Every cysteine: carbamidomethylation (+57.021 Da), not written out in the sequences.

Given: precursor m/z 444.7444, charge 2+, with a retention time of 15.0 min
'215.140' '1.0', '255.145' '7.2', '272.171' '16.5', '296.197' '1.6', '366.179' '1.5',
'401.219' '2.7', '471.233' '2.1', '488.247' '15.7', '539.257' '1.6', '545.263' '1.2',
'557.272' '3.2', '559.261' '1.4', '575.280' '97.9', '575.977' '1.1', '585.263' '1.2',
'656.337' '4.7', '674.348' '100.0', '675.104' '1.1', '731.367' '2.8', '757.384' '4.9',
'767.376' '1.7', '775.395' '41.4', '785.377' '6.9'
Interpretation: LTVSSEPR
Match confidence: secure
Mods: none | Intensity explained: 93% | Backbone bonds with an ion: 6 of 7 | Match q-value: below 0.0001 | From protein: Large ribosomal subunit protein bL34 (rpmH, A0A1B2U1E7) | Residues: 43-50 | Protein's organism: Flavobacterium johnsoniae | Measured neutral mass: 887.474 Da
Peak assignments:
y2+	272.171
y3+	401.219
y4+	488.247
y5+	575.280
y6+	674.348
y7+	775.395
b2+	215.140
y2-NH3+	255.145
y5-H2O+	557.272
y6-H2O+	656.337
y7-H2O+	757.384
b3-H2O+	296.197

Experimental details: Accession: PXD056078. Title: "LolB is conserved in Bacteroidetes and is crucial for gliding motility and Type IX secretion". Sample from Flavobacterium johnsoniae. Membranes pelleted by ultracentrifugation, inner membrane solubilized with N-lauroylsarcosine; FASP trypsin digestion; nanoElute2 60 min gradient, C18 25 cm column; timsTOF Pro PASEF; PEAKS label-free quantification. Digest: trypsin. Run on timsTOF Pro.